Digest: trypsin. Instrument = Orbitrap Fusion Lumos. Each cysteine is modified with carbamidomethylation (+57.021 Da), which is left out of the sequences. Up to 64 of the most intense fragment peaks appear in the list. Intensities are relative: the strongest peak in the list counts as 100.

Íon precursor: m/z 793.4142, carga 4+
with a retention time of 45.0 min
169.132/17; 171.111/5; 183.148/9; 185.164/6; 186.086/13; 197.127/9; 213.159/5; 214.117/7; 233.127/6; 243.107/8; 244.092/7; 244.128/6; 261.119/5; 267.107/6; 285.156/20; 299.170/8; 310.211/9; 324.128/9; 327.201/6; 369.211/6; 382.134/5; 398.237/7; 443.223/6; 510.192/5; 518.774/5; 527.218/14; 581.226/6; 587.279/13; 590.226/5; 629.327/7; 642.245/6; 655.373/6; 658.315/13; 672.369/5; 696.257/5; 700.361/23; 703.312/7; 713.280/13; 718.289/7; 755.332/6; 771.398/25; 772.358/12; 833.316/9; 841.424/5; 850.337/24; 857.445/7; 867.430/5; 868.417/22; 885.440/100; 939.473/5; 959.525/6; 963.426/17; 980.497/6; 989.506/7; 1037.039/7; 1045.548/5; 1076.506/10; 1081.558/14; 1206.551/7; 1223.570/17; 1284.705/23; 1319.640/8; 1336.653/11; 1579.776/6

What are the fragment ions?
261.119 = y2 +QN, 527.218 = y4 +HE, 642.245 = y5 +D, 713.280 = y6 +A, 850.337 = y7 +H, 963.426 = y8 +L, 1076.506 = y9 +I, 1223.570 = y10 +F, 1336.653 = y11 +L, 1579.776 = y13 +DK, 939.473 = y16^2+ +NAL, 1045.548 = y18^2+ +IV, 369.211 = b4, 629.327 = b6 +PY, 700.361 = b7 +A, 771.398 = b8 +A, 885.440 = b9 +N, 1081.558 = b11 +PV, 243.107 = y2-18, 244.092 = y2-17, 510.192 = y4-17, 696.257 = y6-17, 833.316 = y7-17, 1206.551 = y10-17, 1319.640 = y11-17, 980.497 = y17-17^2+, 1037.039 = y18-17^2+, 867.430 = b9-18, 868.417 = b9-17, 183.148 = a2, 672.369 = a7, 857.445 = a9, 169.132 = internal-PV-28, 185.164 = internal-VI-28, 186.086 = internal-AN, 197.127 = internal-PV, 213.159 = internal-VI, 214.117 = internal-VN, 244.128 = internal-DK, 267.107 = internal-HE, 285.156 = internal-VNA, 299.170 = internal-NAL, 310.211 = internal-PVI, 324.128 = internal-HAD, 327.201 = internal-IVN, 382.134 = internal-DHE, 398.237 = internal-IVNA, 587.279 = internal-PTGPYA

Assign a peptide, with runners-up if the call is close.
LPTGPYAANPVIVNALDKLFILHADHEQN
Probability: 99%